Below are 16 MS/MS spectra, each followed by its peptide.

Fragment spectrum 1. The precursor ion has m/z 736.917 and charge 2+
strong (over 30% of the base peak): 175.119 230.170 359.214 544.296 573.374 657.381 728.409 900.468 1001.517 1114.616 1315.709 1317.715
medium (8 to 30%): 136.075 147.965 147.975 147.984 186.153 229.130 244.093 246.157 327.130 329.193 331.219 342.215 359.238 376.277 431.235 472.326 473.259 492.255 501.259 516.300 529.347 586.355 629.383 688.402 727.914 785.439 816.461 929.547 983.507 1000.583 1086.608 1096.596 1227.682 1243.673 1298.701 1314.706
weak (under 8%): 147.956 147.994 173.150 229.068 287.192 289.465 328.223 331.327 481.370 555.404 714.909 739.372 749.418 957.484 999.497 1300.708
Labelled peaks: 175.119: y1 +R, 246.157: y2 +A, 359.238: y3 +L, 472.326: y4 +L, 573.374: y5 +T, 287.192: y5^2, 688.402: y6 +D, 816.461: y7 +Q, 929.547: y8 +L, 1000.583: y9 +A, 359.214: b1 +[+229.1629]-E, 473.259: b2 +N, 544.296: b3 +A, 657.381: b4 +L, 785.439: b5 +Q, 900.468: b6 +D, 1001.517: b7 +T, 1227.682: b9 +LL, 229.130: y2-NH3, 342.215: y3-NH3, 983.507: b7-H2O, 1096.596: b8-H2O, 331.219: a1, 516.300: a3, 629.383: a4, 727.914: precursor-H2O^2, 728.409: precursor-NH3^2, 244.093: int(QD), 328.223: int(TLL), 230.170: tag ion
Best match: [+229.1629]-ENALQDTLLAR [confident]
Elemental formula: C60[13C]4H110N17[15N]O21
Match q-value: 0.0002

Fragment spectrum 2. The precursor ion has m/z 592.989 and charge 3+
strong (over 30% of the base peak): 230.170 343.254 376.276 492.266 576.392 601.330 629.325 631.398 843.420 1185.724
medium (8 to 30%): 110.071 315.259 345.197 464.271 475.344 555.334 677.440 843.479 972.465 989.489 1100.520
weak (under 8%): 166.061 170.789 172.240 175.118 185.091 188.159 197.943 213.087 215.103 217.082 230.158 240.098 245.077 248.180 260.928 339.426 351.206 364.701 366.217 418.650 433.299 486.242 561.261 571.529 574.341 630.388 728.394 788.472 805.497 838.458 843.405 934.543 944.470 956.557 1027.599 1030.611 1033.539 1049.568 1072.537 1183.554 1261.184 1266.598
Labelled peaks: 376.276: y1 +K[+229.1629], 475.344: y2 +V, 576.392: y3 +T, 677.440: y4 +T, 805.497: y5 +Q, 934.543: y6 +E, 1049.568: y7 +D, 345.197: b1 +[+229.1629]-D, 492.266: b2 +F, 629.325: b3 +H, 728.394: b4 +V, 364.701: b4^2, 843.420: b5 +D, 972.465: b6 +E, 1100.520: b7 +Q, 788.472: y5-NH3, 1183.554: b8-H2O, 464.271: a2, 601.330: a3, 944.470: a6, 215.103: int(VD), 217.082: int(DE-CO), 245.077: int(DE), 110.071: imm H, 230.170: tag ion
Best match: [+229.1629]-DFHVDEQTTVK[+229.1629] [confident]
Elemental formula: C73[13C]8H127N17[15N]2O25
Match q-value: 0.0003

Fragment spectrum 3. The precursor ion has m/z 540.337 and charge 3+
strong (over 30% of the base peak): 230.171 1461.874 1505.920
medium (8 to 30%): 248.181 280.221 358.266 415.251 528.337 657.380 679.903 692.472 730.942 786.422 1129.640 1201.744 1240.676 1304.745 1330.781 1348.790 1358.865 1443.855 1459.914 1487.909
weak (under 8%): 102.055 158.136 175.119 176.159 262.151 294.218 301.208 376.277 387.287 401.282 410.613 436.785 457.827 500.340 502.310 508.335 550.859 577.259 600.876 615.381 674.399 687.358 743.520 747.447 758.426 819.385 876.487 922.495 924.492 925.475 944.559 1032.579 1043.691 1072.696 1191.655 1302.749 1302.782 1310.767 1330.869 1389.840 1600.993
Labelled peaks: 747.447: y4, 876.487: y5 +E, 1032.579: y7 +GV, 294.218: b1^2 +[+229.1629]-K[+229.1629], 743.520: b3 +GV, 436.785: b4^2 +E, 1358.865: b6 +K[+229.1629]E, 1487.909: b7 +E, 1330.869: a6, 1459.914: a7, 102.055: imm E, 230.171: tag ion
Best match: [+229.1629]-K[+229.1629]GVEK[+229.1629]EEL [fairly confident]
Elemental formula: C64[13C]12H130N13[15N]3O21
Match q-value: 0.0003

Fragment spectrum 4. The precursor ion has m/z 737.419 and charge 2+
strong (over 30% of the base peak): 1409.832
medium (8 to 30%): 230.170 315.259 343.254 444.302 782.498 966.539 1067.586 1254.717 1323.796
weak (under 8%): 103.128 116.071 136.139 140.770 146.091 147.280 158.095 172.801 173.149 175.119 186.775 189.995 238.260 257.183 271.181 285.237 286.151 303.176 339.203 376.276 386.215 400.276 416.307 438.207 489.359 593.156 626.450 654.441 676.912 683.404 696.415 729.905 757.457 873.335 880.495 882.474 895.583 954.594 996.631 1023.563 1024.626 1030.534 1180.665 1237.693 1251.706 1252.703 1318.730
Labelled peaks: 175.119: y1 +R, 303.176: y2 +Q, 1030.534: y8, 343.254: b1 +[+229.1629]-L, 444.302: b2 +T, 654.441: b4 +PL, 782.498: b5 +Q, 895.583: b6 +L, 1024.626: b7 +E, 286.151: y2-NH3, 386.215: y3-CH4SO, 966.539: y8-CH4SO, 1067.586: y9-CH4SO, 315.259: a1, 416.307: a2, 996.631: a7, 339.203: int(PLQ), 230.170: tag ion
Best match: [+229.1629]-LTPLQLEM[+15.9949]QR [confident]
Elemental formula: C61[13C]4H113N16[15N]O19S
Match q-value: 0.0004

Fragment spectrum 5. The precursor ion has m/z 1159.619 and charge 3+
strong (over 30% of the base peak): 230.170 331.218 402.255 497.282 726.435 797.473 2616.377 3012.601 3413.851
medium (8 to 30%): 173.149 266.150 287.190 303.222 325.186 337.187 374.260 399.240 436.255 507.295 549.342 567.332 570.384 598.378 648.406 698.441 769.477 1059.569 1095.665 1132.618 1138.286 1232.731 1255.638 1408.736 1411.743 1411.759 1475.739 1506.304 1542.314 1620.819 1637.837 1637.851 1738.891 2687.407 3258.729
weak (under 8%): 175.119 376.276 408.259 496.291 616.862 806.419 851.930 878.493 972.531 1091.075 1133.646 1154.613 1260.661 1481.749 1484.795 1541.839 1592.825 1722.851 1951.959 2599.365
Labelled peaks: 175.119: y1 +R, 497.282: y5, 972.531: y9, 1059.569: y10 +S, 1475.739: y14, 331.218: b1 +[+229.1629]-T, 402.255: b2 +A, 598.378: b4 +PV, 726.435: b5 +Q, 797.473: b6 +A, 1133.646: b10, 1232.731: b11 +V, 1411.743: y14-CH4SO, 1637.837: y16-CH4SO, 1738.891: y17-CH4SO, 2616.377: y26-CH4SO, 2687.407: y27-CH4SO, 303.222: a1, 374.260: a2, 570.384: a4, 698.441: a5, 769.477: a6, 1138.286: precursor-CH4SO^3, 266.150: int(APP), 325.186: int(PVQ), 337.187: int(APPA), 436.255: int(PPAAV), 549.342: int(PPAAVI), 230.170: tag ion
Best match: [+229.1629]-TAPVQAPPAAVIVTETPEPAM[+15.9949]TSGVYRPPGAR [fairly confident]
Elemental formula: C151[13C]4H251N40[15N]O47S
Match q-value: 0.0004

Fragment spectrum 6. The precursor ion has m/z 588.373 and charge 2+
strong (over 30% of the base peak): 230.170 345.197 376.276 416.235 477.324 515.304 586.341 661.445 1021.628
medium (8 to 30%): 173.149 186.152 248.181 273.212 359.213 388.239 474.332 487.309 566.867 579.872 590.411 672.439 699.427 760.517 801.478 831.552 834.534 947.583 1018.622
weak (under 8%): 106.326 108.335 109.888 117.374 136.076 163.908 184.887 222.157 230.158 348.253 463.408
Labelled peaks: 376.276: y1 +K[+229.1629], 477.324: y2 +T, 590.411: y3 +I, 661.445: y4 +A, 760.517: y5 +V, 831.552: y6 +A, 345.197: b1 +[+229.1629]-D, 416.235: b2 +A, 515.304: b3 +V, 586.341: b4 +A, 699.427: b5 +I, 388.239: a2, 487.309: a3, 230.170: tag ion
Best match: [+229.1629]-DAVAITK[+229.1629] [confident]
Elemental formula: C47[13C]8H96N10[15N]2O15
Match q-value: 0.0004

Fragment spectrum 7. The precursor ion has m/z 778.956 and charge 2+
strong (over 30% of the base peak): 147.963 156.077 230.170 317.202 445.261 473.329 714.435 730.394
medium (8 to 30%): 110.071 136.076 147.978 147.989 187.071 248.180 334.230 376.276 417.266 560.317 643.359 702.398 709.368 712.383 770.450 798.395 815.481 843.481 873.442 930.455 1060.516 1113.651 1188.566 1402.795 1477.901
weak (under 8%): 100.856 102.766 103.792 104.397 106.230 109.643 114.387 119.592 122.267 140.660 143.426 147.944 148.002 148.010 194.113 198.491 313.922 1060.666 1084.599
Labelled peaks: 376.276: y1 +K[+229.1629], 473.329: y2 +P, 714.435: y5 +PGS, 317.202: b1 +[+229.1629]-S, 445.261: b2 +Q, 643.359: b4 +PT, 730.394: b5 +S, 843.481: b6 +I, 712.383: b5-H2O, 417.266: a2, 702.398: a5, 815.481: a6, 770.450: precursor-NH3^2, 230.170: tag ion
Best match: [+229.1629]-SQPTSIPGSPK[+229.1629] [confident]
Elemental formula: C63[13C]8H119N15[15N]2O21
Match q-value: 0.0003

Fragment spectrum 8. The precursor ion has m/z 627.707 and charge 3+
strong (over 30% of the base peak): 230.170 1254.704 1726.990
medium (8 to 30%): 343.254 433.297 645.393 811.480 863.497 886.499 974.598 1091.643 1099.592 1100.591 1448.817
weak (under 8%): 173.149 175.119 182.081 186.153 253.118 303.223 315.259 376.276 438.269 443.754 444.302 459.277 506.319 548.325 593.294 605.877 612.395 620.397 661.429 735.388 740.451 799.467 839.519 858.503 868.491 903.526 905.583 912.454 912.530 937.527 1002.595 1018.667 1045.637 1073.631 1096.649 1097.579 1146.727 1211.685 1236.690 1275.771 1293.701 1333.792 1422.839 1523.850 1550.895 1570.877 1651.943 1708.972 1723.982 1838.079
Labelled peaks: 376.276: y1 +K[+229.1629], 433.297: y2 +G, 548.325: y3 +D, 905.583: y4 +K[+229.1629], 1018.667: y5 +L, 1146.727: y6 +Q, 1275.771: y7 +E, 1422.839: y8 +F, 1550.895: y9 +Q, 459.277: b2 +[+229.1629]-TQ, 735.388: b4 +FE, 1333.792: b7 +QLK[+229.1629], 1448.817: b8 +D, 303.223: a1, 230.170: tag ion
Best match: [+229.1629]-TQFEQLK[+229.1629]DGK[+229.1629] [fairly confident]
Elemental formula: C76[13C]12H144N17[15N]3O24
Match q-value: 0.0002

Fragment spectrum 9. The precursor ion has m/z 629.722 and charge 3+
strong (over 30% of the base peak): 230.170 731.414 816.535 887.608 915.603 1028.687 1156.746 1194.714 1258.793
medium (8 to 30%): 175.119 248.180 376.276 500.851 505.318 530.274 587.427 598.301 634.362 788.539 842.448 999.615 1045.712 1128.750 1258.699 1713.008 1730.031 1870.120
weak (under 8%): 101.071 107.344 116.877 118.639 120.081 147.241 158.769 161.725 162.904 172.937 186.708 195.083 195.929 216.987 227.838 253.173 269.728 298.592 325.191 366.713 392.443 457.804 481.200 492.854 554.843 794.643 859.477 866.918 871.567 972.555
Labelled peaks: 376.276: y1 +K[+229.1629], 505.318: y2 +E, 634.362: y3 +E, 731.414: y4 +P, 859.477: y5 +Q, 972.555: y6 +L, 587.427: b1 +[+229.1629]-K[+229.1629], 816.535: b3 +TQ, 915.603: b4 +V, 1028.687: b5 +L, 1156.746: b6 +Q, 842.448: y5-NH3, 788.539: a3, 887.608: a4, 1128.750: a6, 101.071: imm Q, 230.170: tag ion
Best match: [+229.1629]-K[+229.1629]TQVLQPEEK[+229.1629] [confident]
Elemental formula: C76[13C]12H150N17[15N]3O24
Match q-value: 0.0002

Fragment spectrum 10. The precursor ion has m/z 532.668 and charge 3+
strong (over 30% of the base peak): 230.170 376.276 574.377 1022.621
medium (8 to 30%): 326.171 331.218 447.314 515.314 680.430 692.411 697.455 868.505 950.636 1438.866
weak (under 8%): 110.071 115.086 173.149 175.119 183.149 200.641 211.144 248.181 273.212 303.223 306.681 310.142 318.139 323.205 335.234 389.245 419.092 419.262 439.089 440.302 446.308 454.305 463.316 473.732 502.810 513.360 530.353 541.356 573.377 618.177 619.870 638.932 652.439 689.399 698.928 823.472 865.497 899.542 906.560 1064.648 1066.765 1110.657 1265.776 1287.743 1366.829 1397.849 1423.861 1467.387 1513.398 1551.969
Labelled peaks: 376.276: y1 +K[+229.1629], 574.377: y3 +PT, 689.399: y4 +D, 899.542: y6 +PL, 1265.776: y9 +PLR, 331.218: b1 +[+229.1629]-T, 541.356: b3 +PL, 697.455: b4 +R, 454.305: b6^2 +PL, 1022.621: b7 +D, 680.430: b4-NH3, 389.245: b5-NH3^2, 502.810: b7-H2O^2, 303.223: a1, 513.360: a3, 183.149: int(PL-CO), 211.144: int(PL), 326.171: int(PLD), 692.411: int(PLRPLD), 230.170: tag ion
Best match: [+229.1629]-TPLRPLDPTK[+229.1629] [confident]
Elemental formula: C67[13C]8H128N16[15N]2O19
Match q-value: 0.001

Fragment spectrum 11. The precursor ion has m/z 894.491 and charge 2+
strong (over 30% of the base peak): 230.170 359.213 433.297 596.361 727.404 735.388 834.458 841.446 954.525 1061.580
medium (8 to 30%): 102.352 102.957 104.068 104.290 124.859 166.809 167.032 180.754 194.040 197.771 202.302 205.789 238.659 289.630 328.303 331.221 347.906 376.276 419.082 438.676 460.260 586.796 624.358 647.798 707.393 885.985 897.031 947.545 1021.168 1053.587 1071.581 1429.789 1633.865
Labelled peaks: 376.276: y1 +K[+229.1629], 433.297: y2 +G, 596.361: y3 +Y, 727.404: y4 +M, 841.446: y5 +N, 954.525: y6 +L, 1053.587: y7 +V, 1429.789: y10 +TFQ, 359.213: b1 +[+229.1629]-E, 460.260: b2 +T, 735.388: b4 +FQ, 834.458: b5 +V, 947.545: b6 +L, 1061.580: b7 +N, 331.221: a1, 707.393: a4, 885.985: precursor-NH3^2, 230.170: tag ion
Best match: [+229.1629]-ETFQVLNMYGK[+229.1629] [confident]
Elemental formula: C76[13C]8H132N16[15N]2O22S
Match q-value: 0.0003

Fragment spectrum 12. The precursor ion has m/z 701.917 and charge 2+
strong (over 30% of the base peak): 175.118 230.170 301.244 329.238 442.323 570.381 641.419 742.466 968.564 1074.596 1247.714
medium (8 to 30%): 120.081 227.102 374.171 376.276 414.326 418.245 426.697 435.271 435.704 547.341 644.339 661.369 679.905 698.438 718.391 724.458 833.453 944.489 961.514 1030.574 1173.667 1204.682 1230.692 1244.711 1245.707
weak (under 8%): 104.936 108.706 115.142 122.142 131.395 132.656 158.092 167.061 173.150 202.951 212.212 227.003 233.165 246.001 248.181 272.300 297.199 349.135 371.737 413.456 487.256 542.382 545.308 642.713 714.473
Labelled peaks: 175.118: y1 +R, 435.271: y3 +FL, 661.369: y5 +PE, 833.453: y7 +AT, 961.514: y8 +Q, 1074.596: y9 +L, 329.238: b1 +[+229.1629]-V, 442.323: b2 +L, 570.381: b3 +Q, 641.419: b4 +A, 742.466: b5 +T, 968.564: b7 +PE, 158.092: y1-NH3, 418.245: y3-NH3, 644.339: y5-NH3, 944.489: y8-NH3, 724.458: b5-H2O, 301.244: a1, 414.326: a2, 542.382: a3, 714.473: a5, 227.102: int(PE), 374.171: int(PEF), 487.256: int(PEFL), 120.081: imm F, 230.170: tag ion
Best match: [+229.1629]-VLQATPEFLR [confident]
Elemental formula: C62[13C]4H108N15[15N]O17
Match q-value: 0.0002

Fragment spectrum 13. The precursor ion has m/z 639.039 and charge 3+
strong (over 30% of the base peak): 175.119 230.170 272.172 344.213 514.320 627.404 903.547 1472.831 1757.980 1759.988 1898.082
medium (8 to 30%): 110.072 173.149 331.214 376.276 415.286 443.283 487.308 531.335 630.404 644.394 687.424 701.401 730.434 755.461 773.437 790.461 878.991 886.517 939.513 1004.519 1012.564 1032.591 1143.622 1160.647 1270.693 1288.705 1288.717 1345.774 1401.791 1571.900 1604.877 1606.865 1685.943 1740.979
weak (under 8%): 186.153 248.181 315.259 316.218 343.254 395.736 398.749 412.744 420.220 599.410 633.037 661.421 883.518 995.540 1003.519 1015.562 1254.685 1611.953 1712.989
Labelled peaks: 175.119: y1 +R, 661.421: y3 +K[+229.1629]E, 331.214: y3^2, 790.461: y4 +E, 395.736: y4^2, 903.547: y5 +L, 1032.591: y6 +E, 1160.647: y7 +Q, 1288.705: y8 +Q, 1401.791: y9 +I, 701.401: y9^2, 1472.831: y10 +A, 1571.900: y11 +V, 344.213: b1 +[+229.1629]-N, 443.283: b2 +V, 514.320: b3 +A, 627.404: b4 +I, 755.461: b5 +Q, 883.518: b6 +Q, 1012.564: b7 +E, 1254.685: b9 +LE, 1611.953: b10 +K[+229.1629], 1740.979: b11 +E, 644.394: y3-NH3, 773.437: y4-NH3, 886.517: y5-NH3, 1015.562: y6-NH3, 1143.622: y7-NH3, 1270.693: y8-H2O, 995.540: b7-NH3, 316.218: a1, 415.286: a2, 599.410: a4, 1712.989: a11, 633.037: precursor-H2O^3, 487.308: int(EK[+229.1629]), 230.170: tag ion
Best match: [+229.1629]-NVAIQQELEK[+229.1629]ER [confident]
Elemental formula: C77[13C]8H145N21[15N]2O26
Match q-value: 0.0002

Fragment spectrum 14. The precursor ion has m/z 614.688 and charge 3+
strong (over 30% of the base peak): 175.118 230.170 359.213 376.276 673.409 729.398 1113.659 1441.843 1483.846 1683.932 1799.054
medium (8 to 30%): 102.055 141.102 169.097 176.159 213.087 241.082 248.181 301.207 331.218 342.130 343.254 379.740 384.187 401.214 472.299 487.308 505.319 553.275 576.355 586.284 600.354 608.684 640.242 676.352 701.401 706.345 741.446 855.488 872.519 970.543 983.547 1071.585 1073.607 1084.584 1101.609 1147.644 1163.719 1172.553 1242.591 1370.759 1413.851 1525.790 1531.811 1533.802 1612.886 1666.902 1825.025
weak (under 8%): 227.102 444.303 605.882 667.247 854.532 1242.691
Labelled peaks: 175.118: y1 +R, 401.214: y3 +PE, 379.740: y4^2 +K[+229.1629], 872.519: y5 +N, 1113.659: y7 +LQ, 1242.691: y8 +E, 1370.759: y9 +Q, 1483.846: y10 +I, 359.213: b1 +[+229.1629]-E, 472.299: b2 +I, 600.354: b3 +Q, 729.398: b4 +E, 970.543: b6 +LQ, 1084.584: b7 +N, 1441.843: b8 +K[+229.1629], 384.187: y3-NH3, 741.446: y4-NH3, 855.488: y5-NH3, 983.547: y6-NH3, 331.218: a1, 444.303: a2, 701.401: a4, 1413.851: a8, 608.684: precursor-H2O^3, 102.055: imm E, 230.170: tag ion
Best match: [+229.1629]-EIQELQNK[+229.1629]PER [confident]
Elemental formula: C74[13C]8H138N20[15N]2O25
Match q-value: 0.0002

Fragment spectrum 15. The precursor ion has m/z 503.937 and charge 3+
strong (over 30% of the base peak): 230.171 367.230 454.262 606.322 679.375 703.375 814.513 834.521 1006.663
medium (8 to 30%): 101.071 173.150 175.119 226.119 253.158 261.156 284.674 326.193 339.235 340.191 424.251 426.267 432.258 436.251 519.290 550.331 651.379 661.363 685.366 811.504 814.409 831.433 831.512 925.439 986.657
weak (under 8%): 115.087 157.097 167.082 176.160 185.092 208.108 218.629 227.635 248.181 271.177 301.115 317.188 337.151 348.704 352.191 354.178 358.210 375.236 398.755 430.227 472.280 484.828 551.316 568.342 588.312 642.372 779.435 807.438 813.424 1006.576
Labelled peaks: 175.119: y1 +R, 375.236: y3 +SL, 432.258: y4 +G, 519.290: y5 +S, 606.322: y6 +S, 703.375: y7 +P, 352.191: y7^2, 831.433: y8 +Q, 367.230: b1 +[+229.1629]-H, 454.262: b2 +S, 227.635: b2^2, 551.316: b3 +P, 679.375: b4 +Q, 340.191: b4^2, 807.438: b5 +Q, 271.177: y2-NH3, 358.210: y3-NH3, 588.312: y6-H2O, 685.366: y7-H2O, 813.424: y8-H2O, 814.409: y8-NH3, 436.251: b2-H2O, 218.629: b2-H2O^2, 661.363: b4-H2O, 339.235: a1, 426.267: a2, 651.379: a4, 779.435: a5, 157.097: int(SP-CO), 167.082: int(SP-H2O), 185.092: int(SP), 226.119: int(PQ), 354.178: int(PQQ), 101.071: imm Q, 230.171: tag ion
Best match: [+229.1629]-HSPQQPSSGSLR [confident]
Elemental formula: C60[13C]4H105N20[15N]O21
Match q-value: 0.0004

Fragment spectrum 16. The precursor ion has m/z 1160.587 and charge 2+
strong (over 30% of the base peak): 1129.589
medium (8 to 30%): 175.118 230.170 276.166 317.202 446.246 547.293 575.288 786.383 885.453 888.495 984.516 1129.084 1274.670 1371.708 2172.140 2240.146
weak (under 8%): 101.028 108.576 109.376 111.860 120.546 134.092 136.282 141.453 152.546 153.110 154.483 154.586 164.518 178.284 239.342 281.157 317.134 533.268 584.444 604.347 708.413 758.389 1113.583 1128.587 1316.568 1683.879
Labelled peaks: 175.118: y1 +R, 276.166: y2 +T, 533.268: y4 +QE, 317.202: b1 +[+229.1629]-S, 446.246: b2 +E, 575.288: b3 +E, 786.383: b5-CH4SO, 885.453: b6-CH4SO, 984.516: b7-CH4SO, 547.293: a3, 1128.587: precursor-CH4SO^2, 230.170: tag ion, 1129.084: precursor-CH4SO^2 isotope
Best match: [+229.1629]-SEEM[+15.9949]QVVQQEQLLQETR [fairly confident]
Elemental formula: C93[13C]4H163N26[15N]O36S
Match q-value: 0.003

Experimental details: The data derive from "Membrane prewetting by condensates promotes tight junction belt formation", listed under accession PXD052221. Species of origin: Canis lupus familiaris. APEX2 biotin-phenol labelling, SP3 digestion with trypsin, TMT10plex labelling, high-pH fractionation into 6 fractions, nanoLC on Orbitrap Fusion Lumos, data-dependent acquisition. Proteins were cut into peptides with trypsin. The instrument in this experiment was Orbitrap Fusion Lumos.